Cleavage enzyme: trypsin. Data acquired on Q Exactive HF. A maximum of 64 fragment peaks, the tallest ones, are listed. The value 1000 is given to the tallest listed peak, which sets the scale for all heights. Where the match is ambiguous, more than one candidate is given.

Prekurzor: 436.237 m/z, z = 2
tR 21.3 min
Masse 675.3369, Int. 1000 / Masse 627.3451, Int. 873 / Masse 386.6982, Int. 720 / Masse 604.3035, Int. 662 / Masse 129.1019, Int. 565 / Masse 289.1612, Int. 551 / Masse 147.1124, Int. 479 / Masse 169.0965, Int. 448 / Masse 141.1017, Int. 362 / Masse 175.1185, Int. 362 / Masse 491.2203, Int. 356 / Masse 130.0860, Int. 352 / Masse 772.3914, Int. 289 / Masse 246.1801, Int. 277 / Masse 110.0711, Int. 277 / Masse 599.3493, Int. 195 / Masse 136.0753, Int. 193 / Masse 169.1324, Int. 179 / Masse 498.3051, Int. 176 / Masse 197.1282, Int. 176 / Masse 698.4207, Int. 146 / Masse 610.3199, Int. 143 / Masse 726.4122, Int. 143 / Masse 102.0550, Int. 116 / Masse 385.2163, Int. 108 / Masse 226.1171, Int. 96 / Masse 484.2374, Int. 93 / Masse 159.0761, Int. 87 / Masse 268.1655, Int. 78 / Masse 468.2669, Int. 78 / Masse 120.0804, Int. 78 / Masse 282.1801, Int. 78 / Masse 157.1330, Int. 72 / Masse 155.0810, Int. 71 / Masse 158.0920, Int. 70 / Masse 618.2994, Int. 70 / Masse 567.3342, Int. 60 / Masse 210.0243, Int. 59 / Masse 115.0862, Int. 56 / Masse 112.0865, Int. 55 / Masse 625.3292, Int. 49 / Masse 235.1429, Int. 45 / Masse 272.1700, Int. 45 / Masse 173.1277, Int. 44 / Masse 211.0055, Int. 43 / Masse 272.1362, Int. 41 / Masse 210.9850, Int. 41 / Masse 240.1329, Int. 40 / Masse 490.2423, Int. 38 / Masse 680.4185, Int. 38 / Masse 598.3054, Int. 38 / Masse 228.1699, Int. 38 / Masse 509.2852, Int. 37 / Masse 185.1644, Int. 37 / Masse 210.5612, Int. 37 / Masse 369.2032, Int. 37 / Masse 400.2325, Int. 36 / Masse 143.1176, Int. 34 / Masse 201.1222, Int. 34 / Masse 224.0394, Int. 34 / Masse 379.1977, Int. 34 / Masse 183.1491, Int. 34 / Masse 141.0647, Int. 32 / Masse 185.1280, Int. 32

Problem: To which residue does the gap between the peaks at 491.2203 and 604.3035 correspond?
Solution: The gap is 113.0832, which matches leucine or isoleucine (L/I), residue mass 113.0841.

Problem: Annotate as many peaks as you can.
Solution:
y1 +R 175.1185
y2 +N 289.1612
y4 +SD 491.2203
y5 +L 604.3035
y6 +A 675.3369
y7 +P 772.3914
y7++ 386.6982
b2 +VP 197.1282
b3 +A 268.1655
y1-NH3 158.0920
y2-NH3 272.1362
a2 169.1324
internal PA-CO 141.1017
internal AL-CO 157.1330
internal PA 169.0965
internal LS-CO 173.1277
internal AL 185.1280
internal LS 201.1222
internal PAL 282.1801
internal PALSD 484.2374
R-NH3 immonium 112.0865

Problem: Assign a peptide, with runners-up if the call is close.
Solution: VPALSDNR, probability 99%